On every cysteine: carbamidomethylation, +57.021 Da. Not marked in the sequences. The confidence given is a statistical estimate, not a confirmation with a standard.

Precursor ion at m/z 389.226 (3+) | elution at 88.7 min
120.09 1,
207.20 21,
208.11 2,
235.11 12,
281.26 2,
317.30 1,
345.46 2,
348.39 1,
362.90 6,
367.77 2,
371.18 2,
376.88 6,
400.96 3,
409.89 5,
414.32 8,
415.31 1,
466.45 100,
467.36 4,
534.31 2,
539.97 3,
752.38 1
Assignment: SFLEKFPLGK
Match confidence: firm
Lower-ranked matches: none
Modified residues: none | Theoretical neutral mass: 1164.6543 Da | Share of listed intensity explained: 89% | Backbone bonds with an ion: 5 of 9 | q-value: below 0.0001 | Measured neutral mass: 1164.656 Da
Assigned peaks:
466.45 → y8(2+)
207.20 → a2
235.11 → b2
414.32 → y4
376.88 → b6(2+)
409.89 → y7(2+)
400.96 → y7-H2O(2+)
539.97 → y9(2+)
367.77 → b6-H2O(2+)
752.38 → b6
317.30 → y3
120.09 → imm F
415.31 → y4 M+1

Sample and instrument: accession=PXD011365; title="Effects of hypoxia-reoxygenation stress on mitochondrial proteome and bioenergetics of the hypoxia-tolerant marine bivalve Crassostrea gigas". Taxonomy: Magallana gigas. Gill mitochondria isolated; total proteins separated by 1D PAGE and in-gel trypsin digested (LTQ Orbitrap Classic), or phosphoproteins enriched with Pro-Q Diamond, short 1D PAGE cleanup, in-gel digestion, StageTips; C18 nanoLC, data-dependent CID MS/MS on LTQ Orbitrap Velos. Experimental condition: material: gill mitochondria; extract: phosphoprotein-enriched mitochondrial proteins. Protease for the digest: trypsin. The experiment used CID for fragmentation. Fragments were measured at unit resolution, so match them within 0.5 m/z.